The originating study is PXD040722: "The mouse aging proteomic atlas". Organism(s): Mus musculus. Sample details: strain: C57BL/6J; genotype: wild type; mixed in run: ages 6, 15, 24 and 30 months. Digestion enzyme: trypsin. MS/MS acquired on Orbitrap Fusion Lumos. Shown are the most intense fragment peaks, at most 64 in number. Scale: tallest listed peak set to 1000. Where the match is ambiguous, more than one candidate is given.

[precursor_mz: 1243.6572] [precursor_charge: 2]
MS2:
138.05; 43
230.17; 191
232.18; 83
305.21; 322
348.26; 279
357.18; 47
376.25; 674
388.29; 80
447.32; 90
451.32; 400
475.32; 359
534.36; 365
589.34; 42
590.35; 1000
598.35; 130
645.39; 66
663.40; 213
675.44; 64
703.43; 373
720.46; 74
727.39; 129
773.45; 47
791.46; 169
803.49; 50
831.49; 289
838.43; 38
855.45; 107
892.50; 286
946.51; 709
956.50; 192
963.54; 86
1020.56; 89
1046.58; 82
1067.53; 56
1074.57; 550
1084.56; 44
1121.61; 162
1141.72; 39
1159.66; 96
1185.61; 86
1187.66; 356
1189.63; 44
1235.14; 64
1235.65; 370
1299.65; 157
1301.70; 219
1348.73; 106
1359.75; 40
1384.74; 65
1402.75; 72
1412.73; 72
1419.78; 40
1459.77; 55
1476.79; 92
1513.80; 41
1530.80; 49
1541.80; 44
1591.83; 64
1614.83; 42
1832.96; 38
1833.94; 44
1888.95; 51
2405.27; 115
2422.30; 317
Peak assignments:
305.21 tag ion
348.26 a1
357.18 int DLQ
376.25 b1
447.32 a2
451.32 y1
475.32 b2
534.36 y2-CH4SO
590.35 b3
598.35 y2
663.40 y3-CH4SO
675.44 a4
703.43 b4
727.39 y3
791.46 y4-CH4SO
803.49 a5
831.49 b5
838.43 y4-NH3
855.45 y4
892.50 y5-CH4SO
946.51 b6
956.50 y5
1020.56 y6-CH4SO
1046.58 a7
1067.53 y6-NH3
1074.57 b7
1084.56 y6
1121.61 y7-CH4SO
1159.66 a8
1185.61 y7
1187.66 b8
1235.14 prec-NH3 2+
1235.65 y8-CH4SO
1299.65 y8
1301.70 b9
1348.73 y9-CH4SO
1384.74 b10-H2O
1402.75 b10
1412.73 y9
1476.79 y10-CH4SO
1530.80 b11
1591.83 y11-CH4SO
1614.83 b12-NH3
1832.96 y13-CH4SO
1888.95 b14
ID: (tmtpro)-AVDLQDQINTQTQEM(ox)K(tmtpro) (prob. 99%)
Elemental formula: C92[13C]14H178N24[15N]4O37S
Monoisotopic mass: 2485.2979 Da
Precursor mass error: +0.8 ppm
Explained intensity: 86%
Bonds covered: 15 of 15
Protein's organism: Mus musculus